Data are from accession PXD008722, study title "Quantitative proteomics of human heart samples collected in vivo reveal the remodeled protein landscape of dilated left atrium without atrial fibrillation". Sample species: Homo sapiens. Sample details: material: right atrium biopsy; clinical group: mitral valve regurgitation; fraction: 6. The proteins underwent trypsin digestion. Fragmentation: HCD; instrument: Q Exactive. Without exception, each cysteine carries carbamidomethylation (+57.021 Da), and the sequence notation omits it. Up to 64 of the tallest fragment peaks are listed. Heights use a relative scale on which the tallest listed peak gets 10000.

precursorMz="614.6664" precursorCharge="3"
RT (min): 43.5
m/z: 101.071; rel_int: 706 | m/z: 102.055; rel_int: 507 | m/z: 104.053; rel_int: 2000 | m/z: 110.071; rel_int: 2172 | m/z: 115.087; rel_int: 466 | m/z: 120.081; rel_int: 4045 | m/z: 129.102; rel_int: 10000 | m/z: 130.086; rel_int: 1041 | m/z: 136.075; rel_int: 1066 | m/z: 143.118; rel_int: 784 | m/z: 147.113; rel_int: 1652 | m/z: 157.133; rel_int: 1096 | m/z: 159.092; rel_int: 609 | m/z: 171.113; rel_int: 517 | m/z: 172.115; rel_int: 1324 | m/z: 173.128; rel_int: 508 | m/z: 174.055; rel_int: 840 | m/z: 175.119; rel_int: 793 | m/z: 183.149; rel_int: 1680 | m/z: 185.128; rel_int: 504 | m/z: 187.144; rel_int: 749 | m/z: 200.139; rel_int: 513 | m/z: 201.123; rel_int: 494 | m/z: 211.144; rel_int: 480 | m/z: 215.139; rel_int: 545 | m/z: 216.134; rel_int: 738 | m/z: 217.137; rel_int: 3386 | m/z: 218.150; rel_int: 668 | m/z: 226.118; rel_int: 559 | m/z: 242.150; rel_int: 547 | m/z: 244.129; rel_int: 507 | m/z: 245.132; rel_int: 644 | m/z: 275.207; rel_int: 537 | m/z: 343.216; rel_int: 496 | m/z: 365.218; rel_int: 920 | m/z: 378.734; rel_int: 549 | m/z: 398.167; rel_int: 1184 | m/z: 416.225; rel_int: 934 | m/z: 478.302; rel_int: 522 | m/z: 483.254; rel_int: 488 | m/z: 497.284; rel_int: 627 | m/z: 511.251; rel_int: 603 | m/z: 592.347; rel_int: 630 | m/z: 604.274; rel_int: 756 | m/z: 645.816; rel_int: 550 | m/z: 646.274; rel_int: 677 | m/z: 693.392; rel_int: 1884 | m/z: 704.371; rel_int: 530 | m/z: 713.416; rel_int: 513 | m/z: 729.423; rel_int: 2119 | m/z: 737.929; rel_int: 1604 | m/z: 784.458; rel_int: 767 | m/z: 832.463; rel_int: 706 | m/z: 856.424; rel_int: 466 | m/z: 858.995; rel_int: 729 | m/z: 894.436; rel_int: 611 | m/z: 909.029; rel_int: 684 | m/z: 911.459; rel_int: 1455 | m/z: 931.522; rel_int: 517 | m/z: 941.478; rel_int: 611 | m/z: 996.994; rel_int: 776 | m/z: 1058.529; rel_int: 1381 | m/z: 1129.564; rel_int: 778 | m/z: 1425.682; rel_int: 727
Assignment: LKDKEVAFW[+31.9898]TNLFAK
Confidence: 90%
Also possible: n/a
Theoretical neutral mass: 1840.9723 Da | Bonds covered: 9 of 14 | From protein: Liver carboxylesterase 1 (CES1, P23141) | Observed mass: 1840.977 Da | Stretches of unproven order: L1-V6
Peak annotations:
imm(E): 102.055
imm(F): 120.081
y1-H2O+: 129.102
y1-NH3+: 130.086
y1+: 147.113
imm(W): 159.092
y2-H2O+: 200.139
y2-NH3+: 201.123
y2+: 218.150
y3+: 365.218
y4+: 478.302
y5+: 592.347
y6+: 693.392
b6+: 713.416
b7+: 784.458
y7-NH3+: 894.436
y7+: 911.459
b8+: 931.522
y8+: 1058.529
y9+: 1129.564